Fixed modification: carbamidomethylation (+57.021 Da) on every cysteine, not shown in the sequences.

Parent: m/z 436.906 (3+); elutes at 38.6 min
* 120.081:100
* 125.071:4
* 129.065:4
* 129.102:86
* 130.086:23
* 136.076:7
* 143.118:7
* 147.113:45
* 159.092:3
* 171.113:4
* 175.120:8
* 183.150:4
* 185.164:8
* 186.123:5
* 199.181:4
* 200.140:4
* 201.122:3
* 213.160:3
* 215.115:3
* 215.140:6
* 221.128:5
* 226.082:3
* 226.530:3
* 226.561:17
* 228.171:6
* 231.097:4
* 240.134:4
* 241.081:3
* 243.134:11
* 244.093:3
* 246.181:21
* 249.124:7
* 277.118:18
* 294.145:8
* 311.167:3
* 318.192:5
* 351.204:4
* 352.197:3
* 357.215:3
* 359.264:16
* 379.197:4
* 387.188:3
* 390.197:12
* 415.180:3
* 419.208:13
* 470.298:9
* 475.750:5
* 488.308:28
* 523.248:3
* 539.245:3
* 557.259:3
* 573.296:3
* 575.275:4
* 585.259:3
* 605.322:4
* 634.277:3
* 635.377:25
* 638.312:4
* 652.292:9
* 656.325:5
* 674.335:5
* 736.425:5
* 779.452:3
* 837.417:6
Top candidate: VKEESTFELVK (0.99)
Chemical formula: C59H97N13O20 | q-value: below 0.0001 | Source protein: Xaa-Pro aminopeptidase (Ferpe_0658, H9UB94) | Species: Fervidobacterium pennivorans | Termini: one end was not made by the enzyme | Residues the ladder does not order: E4-S5
Fragment matches:
- 120.081: immonium F
- 129.102: y(1)-18
- 130.086: y(1)-17
- 147.113: y(1)
- 185.164: LV-28 internal
- 213.160: LV internal
- 215.140: EL-28 internal
- 221.128: TF-28 internal
- 228.171: b(2)
- 243.134: EL internal
- 246.181: y(2)
- 249.124: TF internal
- 277.118: FE internal
- 318.192: y(5)^2+
- 357.215: b(3)
- 359.264: y(3)
- 387.188: KEE internal
- 470.298: y(4)-18
- 488.308: y(4)
- 605.322: y(10)^2+
- 635.377: y(5)
- 656.325: b(6)-18
- 674.335: b(6)
- 736.425: y(6)

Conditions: Sample: Fervidobacterium pennivorans DSM 9078. The sample: strain: DSM 9078; genome: CP003260. The protease here was trypsin. Mass spectrometer used: Orbitrap Exploris 480.